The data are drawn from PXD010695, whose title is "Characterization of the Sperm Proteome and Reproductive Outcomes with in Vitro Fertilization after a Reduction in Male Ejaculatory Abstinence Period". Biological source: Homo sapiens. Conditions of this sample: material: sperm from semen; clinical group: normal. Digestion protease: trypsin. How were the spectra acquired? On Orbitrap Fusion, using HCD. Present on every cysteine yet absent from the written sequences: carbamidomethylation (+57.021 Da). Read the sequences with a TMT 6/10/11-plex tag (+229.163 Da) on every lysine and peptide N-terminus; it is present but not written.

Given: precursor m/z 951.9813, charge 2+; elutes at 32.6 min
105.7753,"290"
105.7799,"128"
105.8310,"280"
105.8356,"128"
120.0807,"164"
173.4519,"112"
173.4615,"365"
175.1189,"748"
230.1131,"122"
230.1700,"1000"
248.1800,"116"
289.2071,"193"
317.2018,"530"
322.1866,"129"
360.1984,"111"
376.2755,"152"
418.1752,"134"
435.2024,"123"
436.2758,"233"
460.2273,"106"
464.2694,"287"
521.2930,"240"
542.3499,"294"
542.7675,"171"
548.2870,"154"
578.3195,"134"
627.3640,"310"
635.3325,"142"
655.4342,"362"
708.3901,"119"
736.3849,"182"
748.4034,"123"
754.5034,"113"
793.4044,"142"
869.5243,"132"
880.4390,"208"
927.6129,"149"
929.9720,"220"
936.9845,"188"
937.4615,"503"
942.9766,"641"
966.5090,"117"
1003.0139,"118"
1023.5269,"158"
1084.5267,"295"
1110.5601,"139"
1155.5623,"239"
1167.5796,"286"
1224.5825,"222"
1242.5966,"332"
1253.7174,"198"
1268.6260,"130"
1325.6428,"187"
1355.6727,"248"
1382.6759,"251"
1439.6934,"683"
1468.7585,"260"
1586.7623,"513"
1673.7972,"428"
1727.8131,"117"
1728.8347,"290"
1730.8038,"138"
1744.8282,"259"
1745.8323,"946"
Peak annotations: 175.1189 -> y1; 435.2024 -> y3; 548.2870 -> y4; 748.4034 -> y6; 966.5090 -> y8; 1023.5269 -> y9; 1110.5601 -> y10; 1167.5796 -> y11; 1268.6260 -> y12; 1325.6428 -> y13; 1382.6759 -> y14; 1439.6934 -> y15; 1586.7623 -> y16; 317.2018 -> b1; 464.2694 -> b2; 521.2930 -> b3; 578.3195 -> b4; 635.3325 -> b5; 736.3849 -> b6; 793.4044 -> b7; 880.4390 -> b8; 937.4615 -> b9; 1084.5267 -> b10; 1155.5623 -> b11; 1242.5966 -> b12; 1355.6727 -> b13; 1468.7585 -> b14; 1728.8347 -> b16; 418.1752 -> y3-NH3; 1224.5825 -> b12-H2O; 289.2071 -> a1; 436.2758 -> a2; 708.3901 -> a6; 942.9766 -> parent-H2O²⁺; 120.0807 -> Imm-F; 230.1700 -> tag ion
Candidate: SFGGGTGSGFASLLMER
Match confidence: 99%
Chemical formula: C80[13C]4H132N21[15N]O26S
Theoretical neutral mass: 1901.9508 Da
Mass error: -1.5 ppm
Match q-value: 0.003
Neutral mass: 1901.948 Da
Stretches of unproven order: M15-E16